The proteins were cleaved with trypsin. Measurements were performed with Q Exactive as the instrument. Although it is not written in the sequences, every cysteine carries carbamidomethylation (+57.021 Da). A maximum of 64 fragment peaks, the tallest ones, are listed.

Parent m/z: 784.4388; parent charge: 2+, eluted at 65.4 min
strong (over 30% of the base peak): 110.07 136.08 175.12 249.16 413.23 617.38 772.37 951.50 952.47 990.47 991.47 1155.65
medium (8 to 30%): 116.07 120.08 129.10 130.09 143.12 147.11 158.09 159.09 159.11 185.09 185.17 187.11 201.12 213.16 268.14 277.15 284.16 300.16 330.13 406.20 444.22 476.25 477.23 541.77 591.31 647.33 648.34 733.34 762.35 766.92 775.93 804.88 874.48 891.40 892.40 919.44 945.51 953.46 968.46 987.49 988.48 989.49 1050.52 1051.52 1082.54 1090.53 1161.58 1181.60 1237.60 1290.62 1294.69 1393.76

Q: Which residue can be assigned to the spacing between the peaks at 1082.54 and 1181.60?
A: The distance between the peaks is 99.06, which fits the residue mass of valine (V), 99.07.

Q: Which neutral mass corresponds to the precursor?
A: The m/z less the proton mass (1.00728), all multiplied by 2, is 1566.863 Da.

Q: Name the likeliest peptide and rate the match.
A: GAQRPLAAADMVLVR (0.99)

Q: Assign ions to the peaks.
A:
* 158.09 = y1-NH3
* 175.12 = y1
* 413.23 = b4
* 476.25 = b10^2
* 541.77 = b11^2
* 591.31 = b12^2
* 617.38 = y5
* 775.93 = precursor-NH3^2
* 874.48 = y8
* 945.51 = y9
* 951.50 = b10
* 1082.54 = b11
* 1155.65 = y11
* 1181.60 = b12
* 1294.69 = b13
* 1393.76 = b14

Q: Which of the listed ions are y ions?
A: y1, y5, y8, y9 and y11.

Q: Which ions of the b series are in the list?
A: b4, b10, b11, b12, b13 and b14.

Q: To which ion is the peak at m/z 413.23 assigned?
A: Peak m/z 413.23 -> b4: the first 4 residues (GAQR), charge 1+.

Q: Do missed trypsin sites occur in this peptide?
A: None were missed.